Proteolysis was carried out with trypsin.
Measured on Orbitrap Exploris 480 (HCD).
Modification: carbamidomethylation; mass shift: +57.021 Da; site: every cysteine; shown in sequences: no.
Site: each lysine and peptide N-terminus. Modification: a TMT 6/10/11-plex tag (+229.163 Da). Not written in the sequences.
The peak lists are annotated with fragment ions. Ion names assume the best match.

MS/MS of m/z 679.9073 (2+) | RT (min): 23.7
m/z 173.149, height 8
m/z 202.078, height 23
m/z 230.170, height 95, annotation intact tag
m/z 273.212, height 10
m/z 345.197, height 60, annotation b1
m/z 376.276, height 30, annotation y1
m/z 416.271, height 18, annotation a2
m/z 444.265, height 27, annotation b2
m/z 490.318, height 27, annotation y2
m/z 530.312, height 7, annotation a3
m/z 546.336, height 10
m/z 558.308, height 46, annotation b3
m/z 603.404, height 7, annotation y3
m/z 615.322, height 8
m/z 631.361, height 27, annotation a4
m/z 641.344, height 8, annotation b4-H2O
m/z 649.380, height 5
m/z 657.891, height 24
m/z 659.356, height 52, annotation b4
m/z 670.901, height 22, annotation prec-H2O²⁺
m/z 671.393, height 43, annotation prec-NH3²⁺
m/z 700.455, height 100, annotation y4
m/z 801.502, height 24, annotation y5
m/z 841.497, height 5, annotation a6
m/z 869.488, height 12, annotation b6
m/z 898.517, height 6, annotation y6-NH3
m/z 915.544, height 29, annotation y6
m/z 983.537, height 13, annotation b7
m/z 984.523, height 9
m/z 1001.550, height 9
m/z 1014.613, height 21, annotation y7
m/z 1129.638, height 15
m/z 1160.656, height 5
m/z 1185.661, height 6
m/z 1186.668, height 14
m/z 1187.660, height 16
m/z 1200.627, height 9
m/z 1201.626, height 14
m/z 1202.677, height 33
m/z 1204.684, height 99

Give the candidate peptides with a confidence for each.
DVNTPLNK 0.99

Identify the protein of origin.
TonB-dependent receptor (EU348_07110, A0A411DKR3, Chryseobacterium indologenes), residues 184 to 191.

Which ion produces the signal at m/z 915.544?
At m/z 915.544: y6, corresponding to the last 6 residues (NTPLNK), charge 1+.

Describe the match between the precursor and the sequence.
The theoretical value, m/z 679.9058, yields a relative error of +2.2 ppm.

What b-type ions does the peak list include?
b1, b2, b3, b4, b6 and b7.